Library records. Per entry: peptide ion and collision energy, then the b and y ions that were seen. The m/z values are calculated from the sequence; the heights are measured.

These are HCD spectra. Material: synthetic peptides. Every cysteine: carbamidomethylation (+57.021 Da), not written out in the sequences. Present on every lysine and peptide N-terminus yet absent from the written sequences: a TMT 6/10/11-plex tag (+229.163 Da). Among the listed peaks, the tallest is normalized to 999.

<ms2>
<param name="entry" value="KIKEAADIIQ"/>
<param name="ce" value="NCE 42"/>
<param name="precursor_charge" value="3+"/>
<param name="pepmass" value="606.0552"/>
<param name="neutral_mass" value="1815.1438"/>
<mz_array>147.076 260.160 294.218 529.389 587.428 593.910 629.429 664.947 722.461 779.003</mz_array>
<intensity_array>379 63 25 25 38 76 51 63 999 25</intensity_array>
<annotation>"y1" "y2" "b1^2+" "b3^2+" "b1" "b4^2+" "b5^2+" "b6^2+" "b7^2+" "b8^2+"</annotation>
</ms2>

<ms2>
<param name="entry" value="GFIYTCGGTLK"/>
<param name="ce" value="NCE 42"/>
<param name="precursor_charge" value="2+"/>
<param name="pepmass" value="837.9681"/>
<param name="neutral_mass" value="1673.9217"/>
<mz_array>287.192 376.276 434.260 489.360 547.344 590.407 647.429 704.450 710.407 811.455 864.481 965.529 971.486 1028.507 1085.529 1128.592 1186.576</mz_array>
<intensity_array>629 430 999 140 440 50 50 100 180 60 70 50 20 20 40 40 10</intensity_array>
<annotation>"b1" "y1" "b2" "y2" "b3" "y3" "y4" "y5" "b4" "b5" "y6" "y7" "b6" "b7" "b8" "y8" "b9"</annotation>
</ms2>

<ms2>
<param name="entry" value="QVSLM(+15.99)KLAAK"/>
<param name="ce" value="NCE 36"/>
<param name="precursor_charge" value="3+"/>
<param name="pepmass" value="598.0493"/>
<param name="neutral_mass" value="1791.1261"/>
<mz_array>358.229 376.276 447.313 457.297 494.850 518.350 544.329 568.367 581.357 624.909 631.434 637.899 657.413 668.425 673.418 708.936 717.960 804.449 988.692 1345.828 1416.865</mz_array>
<intensity_array>999 470 460 470 350 689 300 100 170 60 410 170 220 220 180 110 300 50 50 10 140</intensity_array>
<annotation>"b1" "y1" "y2" "b2" "y5^2+" "y3" "b3" "y6^2+" "b6^2+" "y7^2+" "y4" "b7^2+" "b4" "y8^2+" "b8^2+" "b9^2+" "y9^2+" "b5" "y5" "b8" "b9"</annotation>
</ms2>

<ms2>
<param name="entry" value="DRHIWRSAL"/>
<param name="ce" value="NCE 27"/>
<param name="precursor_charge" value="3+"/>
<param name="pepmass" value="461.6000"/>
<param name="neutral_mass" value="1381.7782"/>
<mz_array>132.102 203.139 251.153 319.682 345.197 376.224 441.751 446.272 501.298 519.801 632.352 745.436 882.494</mz_array>
<intensity_array>437 125 999 125 437 187 687 187 375 812 687 312 312</intensity_array>
<annotation>"y1" "y2" "b2^2+" "b3^2+" "b1" "b4^2+" "y7^2+" "y4" "b2" "y8^2+" "y5" "y6" "y7"</annotation>
</ms2>

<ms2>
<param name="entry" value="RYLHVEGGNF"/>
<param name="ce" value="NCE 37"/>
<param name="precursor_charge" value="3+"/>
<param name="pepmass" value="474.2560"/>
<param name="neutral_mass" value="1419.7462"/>
<mz_array>166.086 193.639 331.713 400.242 449.777 514.298 542.809 549.335 571.319 628.341 662.419 799.478 898.546</mz_array>
<intensity_array>300 20 40 999 270 330 220 60 240 140 110 190 10</intensity_array>
<annotation>"y1" "b1^2+" "b3^2+" "b4^2+" "b5^2+" "b6^2+" "b7^2+" "b2" "b8^2+" "b9^2+" "b3" "b4" "b5"</annotation>
</ms2>